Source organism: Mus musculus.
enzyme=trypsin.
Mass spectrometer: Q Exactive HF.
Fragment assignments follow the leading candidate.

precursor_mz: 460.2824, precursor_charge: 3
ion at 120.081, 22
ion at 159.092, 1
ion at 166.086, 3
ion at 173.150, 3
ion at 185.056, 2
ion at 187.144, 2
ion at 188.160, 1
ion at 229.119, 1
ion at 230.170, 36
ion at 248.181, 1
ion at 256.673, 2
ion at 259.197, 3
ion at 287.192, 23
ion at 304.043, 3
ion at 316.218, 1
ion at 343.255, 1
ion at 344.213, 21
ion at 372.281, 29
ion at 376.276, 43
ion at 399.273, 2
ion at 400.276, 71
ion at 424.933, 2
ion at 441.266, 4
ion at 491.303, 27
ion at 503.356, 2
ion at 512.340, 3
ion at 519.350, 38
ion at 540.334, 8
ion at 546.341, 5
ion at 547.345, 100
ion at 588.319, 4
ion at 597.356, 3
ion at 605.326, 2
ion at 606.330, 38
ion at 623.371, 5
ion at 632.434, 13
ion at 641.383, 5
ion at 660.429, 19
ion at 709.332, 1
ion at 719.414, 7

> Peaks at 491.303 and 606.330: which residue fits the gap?
The spacing comes out at 115.027. That corresponds to aspartate (D), residue mass 115.027.

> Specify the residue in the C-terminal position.
Lysine, i.e. K.

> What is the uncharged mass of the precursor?
1377.825 Da, where the mass equals 3 times (m/z − 1.00728).

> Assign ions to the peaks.
120.081 [imm. F]; 229.119 [internal ID]; 230.170 [tag ion]; 259.197 [a(1)+]; 287.192 [b(1)+]; 372.281 [a(2)+]; 376.276 [y(1)+]; 400.276 [b(2)+]; 491.303 [y(2)+]; 519.350 [a(3)+]; 547.345 [b(3)+]; 588.319 [y(3)-H2O+]; 606.330 [y(3)+]; 632.434 [a(4)+]; 660.429 [b(4)+]; 719.414 [y(4)+]

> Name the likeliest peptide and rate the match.
[+229.1629]-GLFIIDDK[+229.1629]
Estimated confidence: near certain

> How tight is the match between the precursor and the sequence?
The calculated m/z comes out at 460.2831, for an error of -1.4 ppm.

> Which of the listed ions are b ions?
b1, b2, b3 and b4.

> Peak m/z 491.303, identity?
The peak at m/z 491.303 comes from y(2)+, that is, the last 2 residues (DK), charge 1+.